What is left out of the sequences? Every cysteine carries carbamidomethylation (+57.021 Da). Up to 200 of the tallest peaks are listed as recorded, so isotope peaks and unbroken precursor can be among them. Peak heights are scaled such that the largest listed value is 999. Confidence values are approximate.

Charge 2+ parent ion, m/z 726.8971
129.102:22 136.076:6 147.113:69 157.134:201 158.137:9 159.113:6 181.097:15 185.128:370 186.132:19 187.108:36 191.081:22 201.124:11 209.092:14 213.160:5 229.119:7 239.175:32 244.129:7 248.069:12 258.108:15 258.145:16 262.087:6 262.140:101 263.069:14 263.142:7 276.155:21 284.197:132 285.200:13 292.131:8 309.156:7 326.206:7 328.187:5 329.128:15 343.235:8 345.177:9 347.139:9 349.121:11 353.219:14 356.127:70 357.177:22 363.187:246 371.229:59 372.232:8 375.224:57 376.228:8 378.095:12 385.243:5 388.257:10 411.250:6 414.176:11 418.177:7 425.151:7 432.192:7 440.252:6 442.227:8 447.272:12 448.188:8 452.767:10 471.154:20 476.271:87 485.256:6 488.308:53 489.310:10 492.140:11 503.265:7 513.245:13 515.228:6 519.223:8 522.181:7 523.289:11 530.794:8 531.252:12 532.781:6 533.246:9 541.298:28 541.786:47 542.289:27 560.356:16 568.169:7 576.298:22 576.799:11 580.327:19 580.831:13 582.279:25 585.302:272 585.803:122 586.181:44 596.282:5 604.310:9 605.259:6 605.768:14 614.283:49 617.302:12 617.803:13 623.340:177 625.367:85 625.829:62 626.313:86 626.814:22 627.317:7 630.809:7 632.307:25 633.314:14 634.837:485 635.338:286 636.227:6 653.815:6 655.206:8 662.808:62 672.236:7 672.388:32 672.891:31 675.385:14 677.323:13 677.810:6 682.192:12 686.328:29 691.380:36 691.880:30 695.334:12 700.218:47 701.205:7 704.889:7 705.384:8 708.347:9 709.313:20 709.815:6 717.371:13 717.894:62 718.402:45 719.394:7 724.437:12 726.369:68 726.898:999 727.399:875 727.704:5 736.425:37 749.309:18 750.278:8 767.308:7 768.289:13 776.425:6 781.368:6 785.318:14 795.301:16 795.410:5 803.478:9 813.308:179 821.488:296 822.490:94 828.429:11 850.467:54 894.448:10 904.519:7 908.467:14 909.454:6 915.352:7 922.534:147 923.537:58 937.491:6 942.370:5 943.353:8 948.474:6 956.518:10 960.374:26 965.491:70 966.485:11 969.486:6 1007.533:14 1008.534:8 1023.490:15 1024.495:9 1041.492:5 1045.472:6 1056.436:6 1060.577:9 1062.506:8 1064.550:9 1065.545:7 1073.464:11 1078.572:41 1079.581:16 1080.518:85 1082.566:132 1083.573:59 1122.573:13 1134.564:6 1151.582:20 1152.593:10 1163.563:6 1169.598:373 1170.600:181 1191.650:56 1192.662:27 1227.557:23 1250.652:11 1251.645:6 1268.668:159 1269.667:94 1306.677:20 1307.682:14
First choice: AIVSCTPVHLIDK (confidence 99%)
Mods: only the fixed ones | Elemental formula: C64H109N17O19S | Calculated mass: 1451.7806 Da | Precursor neutral mass: 1451.780 Da
Annotation: 129.102 [y1-H2O] | 147.113 [y1] | 157.134 [a2] | 158.137 [a2 13C] | 159.113 [internal-VS-CO] | 185.128 [b2] | 186.132 [b2 13C] | 187.108 [internal-VS] | 201.124 [internal-ID-CO] | 213.160 [internal-IV] | 229.119 [internal-ID] | 244.129 [y2-H2O] | 248.069 [internal-SC] | 262.087 [internal-CT] | 262.140 [y2] | 263.142 [y2 13C] | 284.197 [b3] | 285.200 [b3 13C] | 329.128 [internal-VSC-H2O] | 343.235 [a4] | 347.139 [internal-VSC] | 353.219 [b4-H2O] | 371.229 [b4] | 372.232 [b4 13C] | 375.224 [y3] | 376.228 [y3 13C] | 411.250 [y7 2+] | 447.272 [internal-PVHL] | 448.188 [internal-VSCT] | 452.767 [y8-H2O 2+] | 488.308 [y4] | 489.310 [y4 13C] | 513.245 [b5-H2O] | 532.781 [y9-H2O 2+] | 541.786 [y9 2+] | 542.289 [y9 2+ 13C] | 560.356 [internal-PVHLI] | 576.298 [y10-H2O 2+] | 576.799 [y10-H2O 2+ 13C] | 585.302 [y10 2+] | 585.803 [y10 2+ 13C] | 604.310 [a6] | 625.367 [y5] | 625.829 [y11-H2O 2+] | 632.307 [b6] | 633.314 [b6 13C] | 634.837 [y11 2+] | 635.338 [y11 2+ 13C] | 675.385 [internal-PVHLID] | 691.380 [y12 2+] | 691.880 [y12 2+ 13C] | 717.894 [precursor-H2O 2+] | 718.402 [precursor-H2O 2+ 13C] | 724.437 [y6] | 726.898 [precursor 2+] | 727.399 [precursor 2+ 13C] | 803.478 [y7-H2O] | 821.488 [y7] | 822.490 [y7 13C] | 828.429 [b8] | 904.519 [y8-H2O] | 922.534 [y8] | 923.537 [y8 13C] | 937.491 [a9] | 965.491 [b9] | 1064.550 [y9-H2O] | 1065.545 [y9-H2O 13C] | 1078.572 [b10] | 1079.581 [b10 13C] | 1082.566 [y9] | 1083.573 [y9 13C] | 1151.582 [y10-H2O] | 1152.593 [y10-H2O 13C] | 1169.598 [y10] | 1170.600 [y10 13C] | 1191.650 [b11] | 1192.662 [b11 13C] | 1250.652 [y11-H2O] | 1251.645 [y11-H2O 13C] | 1268.668 [y11] | 1269.667 [y11 13C] | 1306.677 [b12] | 1307.682 [b12 13C]

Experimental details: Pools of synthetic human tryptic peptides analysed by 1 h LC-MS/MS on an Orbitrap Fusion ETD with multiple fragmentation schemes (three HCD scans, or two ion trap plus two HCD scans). The data were collected using HCD fragmentation. Sample: chemically synthesised peptides.